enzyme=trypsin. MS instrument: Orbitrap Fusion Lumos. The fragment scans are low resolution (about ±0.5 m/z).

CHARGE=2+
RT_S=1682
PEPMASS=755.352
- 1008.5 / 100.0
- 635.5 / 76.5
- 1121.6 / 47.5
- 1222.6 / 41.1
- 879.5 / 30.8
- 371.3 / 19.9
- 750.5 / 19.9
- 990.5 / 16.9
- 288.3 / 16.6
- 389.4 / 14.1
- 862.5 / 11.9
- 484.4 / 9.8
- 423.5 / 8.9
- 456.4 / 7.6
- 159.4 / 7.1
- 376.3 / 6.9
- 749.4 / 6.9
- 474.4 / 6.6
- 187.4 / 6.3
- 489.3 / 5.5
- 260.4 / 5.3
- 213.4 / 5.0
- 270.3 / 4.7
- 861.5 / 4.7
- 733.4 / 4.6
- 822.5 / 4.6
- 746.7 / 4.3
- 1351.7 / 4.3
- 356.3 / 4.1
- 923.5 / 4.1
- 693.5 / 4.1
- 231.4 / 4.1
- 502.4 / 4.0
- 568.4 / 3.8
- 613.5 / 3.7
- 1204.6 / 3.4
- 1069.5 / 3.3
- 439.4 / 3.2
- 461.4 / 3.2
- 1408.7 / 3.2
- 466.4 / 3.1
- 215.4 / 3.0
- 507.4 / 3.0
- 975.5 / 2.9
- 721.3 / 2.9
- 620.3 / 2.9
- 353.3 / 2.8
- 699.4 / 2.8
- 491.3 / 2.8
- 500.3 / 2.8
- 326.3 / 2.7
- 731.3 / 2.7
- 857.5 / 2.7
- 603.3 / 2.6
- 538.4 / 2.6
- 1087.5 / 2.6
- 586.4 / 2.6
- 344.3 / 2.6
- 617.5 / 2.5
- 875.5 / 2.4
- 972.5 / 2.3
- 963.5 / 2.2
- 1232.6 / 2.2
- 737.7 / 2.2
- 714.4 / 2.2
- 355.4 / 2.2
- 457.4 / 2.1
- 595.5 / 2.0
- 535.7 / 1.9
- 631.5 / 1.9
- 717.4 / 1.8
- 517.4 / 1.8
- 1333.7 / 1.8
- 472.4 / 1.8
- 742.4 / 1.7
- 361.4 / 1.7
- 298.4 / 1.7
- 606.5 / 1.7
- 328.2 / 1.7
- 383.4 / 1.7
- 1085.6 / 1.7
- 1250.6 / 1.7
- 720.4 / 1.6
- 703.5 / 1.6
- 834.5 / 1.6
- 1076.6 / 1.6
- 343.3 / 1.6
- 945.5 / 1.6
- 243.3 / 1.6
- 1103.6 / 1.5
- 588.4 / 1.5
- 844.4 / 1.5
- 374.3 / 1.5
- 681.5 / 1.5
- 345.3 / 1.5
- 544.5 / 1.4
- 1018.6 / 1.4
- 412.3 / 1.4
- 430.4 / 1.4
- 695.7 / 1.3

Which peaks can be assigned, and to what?
159.4 [b2], 260.4 [y2], 270.3 [b3-H2O], 288.3 [b3], 371.3 [b4-H2O], 389.4 [b4], 423.5 [y3], 474.4 [a5], 484.4 [b5-H2O], 502.4 [b5], 538.4 [y4], 613.5 [b6-H2O], 617.5 [y5-H2O], 635.5 [y5], 733.4 [y6-NH3], 750.5 [y6], 857.5 [b8-H2O], 861.5 [y7-H2O], 862.5 [y7-NH3], 875.5 [b8], 879.5 [y7], 972.5 [b9], 990.5 [y8-H2O], 1008.5 [y8], 1069.5 [b10-H2O], 1087.5 [b10], 1121.6 [y9], 1204.6 [y10-H2O], 1222.6 [y10], 1232.6 [b11-H2O], 1351.7 [y11], 1408.7 [y12]

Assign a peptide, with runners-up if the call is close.
TGETLEEDPDYIK - high

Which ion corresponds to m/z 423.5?
m/z: 423.5 | Ion: y3 | Description: the last 3 residues (YIK), charge 1+

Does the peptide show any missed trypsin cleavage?
No.